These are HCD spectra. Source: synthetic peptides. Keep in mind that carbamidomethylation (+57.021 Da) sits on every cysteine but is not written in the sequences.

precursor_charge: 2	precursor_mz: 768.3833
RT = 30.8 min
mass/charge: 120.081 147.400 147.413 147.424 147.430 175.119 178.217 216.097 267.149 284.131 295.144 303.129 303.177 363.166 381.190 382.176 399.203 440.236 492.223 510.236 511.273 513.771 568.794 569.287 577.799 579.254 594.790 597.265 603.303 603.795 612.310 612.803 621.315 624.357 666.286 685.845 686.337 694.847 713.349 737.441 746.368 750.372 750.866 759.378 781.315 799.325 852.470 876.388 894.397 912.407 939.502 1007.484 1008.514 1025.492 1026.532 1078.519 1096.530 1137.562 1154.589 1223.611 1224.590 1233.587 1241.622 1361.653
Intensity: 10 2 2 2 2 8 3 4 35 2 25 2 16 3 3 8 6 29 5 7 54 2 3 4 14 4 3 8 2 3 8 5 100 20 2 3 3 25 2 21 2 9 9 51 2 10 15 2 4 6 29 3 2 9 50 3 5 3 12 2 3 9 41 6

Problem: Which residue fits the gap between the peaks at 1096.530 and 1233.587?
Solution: For a gap of 137.057, the match is histidine (H), with residue mass 137.059.

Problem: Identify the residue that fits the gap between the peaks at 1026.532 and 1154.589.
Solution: Gap: 128.057 | Match: glutamine (Q) | Residue mass: 128.059

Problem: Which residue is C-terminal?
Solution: R = arginine.

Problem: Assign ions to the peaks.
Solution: 120.081 = imm(F); 175.119 = y1; 216.097 = internal SQ; 267.149 = a2; 295.144 = b2; 303.129 = internal SQS; 303.177 = y2; 363.166 = internal FSQ; 382.176 = b3; 440.236 = y3; 492.223 = b4-H2O; 510.236 = b4; 511.273 = y4; 513.771 = y9 2+; 568.794 = y10-H2O 2+; 569.287 = y10-NH3 2+; 577.799 = y10 2+; 579.254 = b5-H2O; 597.265 = b5; 612.310 = y11-H2O 2+; 612.803 = y11-NH3 2+; 621.315 = y11 2+; 624.357 = y5; 666.286 = b6-H2O; 685.845 = y12-H2O 2+; 686.337 = y12-NH3 2+; 694.847 = y12 2+; 737.441 = y6; 759.378 = parent-H2O 2+; 781.315 = b7-H2O; 799.325 = b7; 852.470 = y7; 894.397 = b8-H2O; 912.407 = b8; 939.502 = y8; 1007.484 = b9-H2O; 1008.514 = y9-H2O; 1025.492 = b9; 1026.532 = y9; 1078.519 = b10-H2O; 1096.530 = b10; 1137.562 = y10-NH3; 1154.589 = y10; 1223.611 = y11-H2O; 1224.590 = y11-NH3; 1233.587 = b11; 1241.622 = y11; 1361.653 = b12

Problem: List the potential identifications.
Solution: FFSQSSDLIAHQR (0.99)

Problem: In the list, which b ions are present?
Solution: b2, b3, b4, b5, b7, b8, b9, b10, b11 and b12.